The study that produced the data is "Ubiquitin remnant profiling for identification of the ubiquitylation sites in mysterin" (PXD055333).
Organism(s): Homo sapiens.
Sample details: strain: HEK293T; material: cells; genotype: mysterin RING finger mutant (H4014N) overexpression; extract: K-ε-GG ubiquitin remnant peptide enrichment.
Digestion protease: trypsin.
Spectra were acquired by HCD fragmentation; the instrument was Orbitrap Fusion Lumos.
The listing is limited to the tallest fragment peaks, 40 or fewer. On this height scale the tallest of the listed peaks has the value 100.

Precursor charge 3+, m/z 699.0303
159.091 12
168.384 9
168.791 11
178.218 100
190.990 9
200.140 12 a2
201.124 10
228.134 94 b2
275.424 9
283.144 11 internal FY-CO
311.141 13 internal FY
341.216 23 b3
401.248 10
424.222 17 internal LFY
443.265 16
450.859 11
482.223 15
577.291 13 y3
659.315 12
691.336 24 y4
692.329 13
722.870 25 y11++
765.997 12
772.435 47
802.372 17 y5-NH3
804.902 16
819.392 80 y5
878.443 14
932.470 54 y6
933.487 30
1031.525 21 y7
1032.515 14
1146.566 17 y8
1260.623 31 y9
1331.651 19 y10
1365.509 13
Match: LNLFYLANDVIQNC(+57.02)K(+114.04)R
Chance of being right: 99%
Other contenders: -
Modifications: carbamidomethylation on C14 and a diglycine remnant of ubiquitin on K15
Molecular formula: C92H147N27O27S
Monoisotopic mass: 2094.0680 Da
Precursor error: +0.5 ppm
Bond coverage: 11 of 15
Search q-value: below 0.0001
From protein: Regulation of nuclear pre-mRNA domain-containing protein 2 (RPRD2, Q5VT52)
Residues: 75-90
Stretches of unproven order: L1-N2, F4-Y5, C14-R16